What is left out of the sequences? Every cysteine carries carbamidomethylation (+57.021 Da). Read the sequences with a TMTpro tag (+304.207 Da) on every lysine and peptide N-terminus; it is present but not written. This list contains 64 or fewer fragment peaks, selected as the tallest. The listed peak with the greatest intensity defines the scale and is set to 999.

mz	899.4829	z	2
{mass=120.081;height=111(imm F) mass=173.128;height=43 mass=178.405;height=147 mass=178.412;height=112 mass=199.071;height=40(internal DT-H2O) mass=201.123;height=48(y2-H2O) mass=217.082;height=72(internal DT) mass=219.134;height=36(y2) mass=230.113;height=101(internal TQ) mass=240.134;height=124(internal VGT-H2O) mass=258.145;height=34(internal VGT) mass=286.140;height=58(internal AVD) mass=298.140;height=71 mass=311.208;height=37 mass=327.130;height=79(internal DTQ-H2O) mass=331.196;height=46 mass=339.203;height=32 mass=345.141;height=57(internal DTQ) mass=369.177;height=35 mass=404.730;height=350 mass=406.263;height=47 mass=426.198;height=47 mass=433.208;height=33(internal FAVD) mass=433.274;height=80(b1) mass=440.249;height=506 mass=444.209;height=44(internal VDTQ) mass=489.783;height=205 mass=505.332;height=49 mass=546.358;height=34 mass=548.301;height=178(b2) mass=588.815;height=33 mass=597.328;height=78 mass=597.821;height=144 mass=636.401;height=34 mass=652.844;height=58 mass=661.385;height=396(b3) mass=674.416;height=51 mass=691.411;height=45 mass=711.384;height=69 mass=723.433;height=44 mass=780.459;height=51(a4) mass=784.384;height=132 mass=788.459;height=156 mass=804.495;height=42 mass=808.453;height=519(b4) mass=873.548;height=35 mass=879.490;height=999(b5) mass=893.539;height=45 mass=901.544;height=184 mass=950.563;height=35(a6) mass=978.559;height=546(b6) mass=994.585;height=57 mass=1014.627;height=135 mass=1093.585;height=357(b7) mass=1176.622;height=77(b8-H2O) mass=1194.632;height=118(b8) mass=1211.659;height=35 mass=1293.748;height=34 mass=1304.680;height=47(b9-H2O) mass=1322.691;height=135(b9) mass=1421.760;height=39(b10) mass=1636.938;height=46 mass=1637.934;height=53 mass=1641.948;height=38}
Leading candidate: QDLFAVDTQVGTVT
P(correct): 0.99
Close rivals: n/a
Formula: C73[13C]7H129N17[15N]2O27
Theoretical neutral mass: 1796.9481 Da
Error: +1.8 ppm
Share of listed intensity explained: 57%
Bonds covered: 11 of 13
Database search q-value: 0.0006
Taxon: Homo sapiens
Neutral mass: 1796.951 Da
Stretches of unproven order: G11-T12, V13-T14

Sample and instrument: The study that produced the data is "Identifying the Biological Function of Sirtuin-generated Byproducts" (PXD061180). The sample derives from Homo sapiens. Sample conditions: strain: HCT116; material: cell lysate; extract: soluble fraction after 48-58 °C heat gradient; multiplexed treatments: water control, O-acetyl-ADP-ribose, ADP-ribose, nicotinamide, NAD, AMP (1 mM each). Proteolytic enzyme: trypsin. MS/MS on Orbitrap Fusion Lumos, fragmentation by HCD.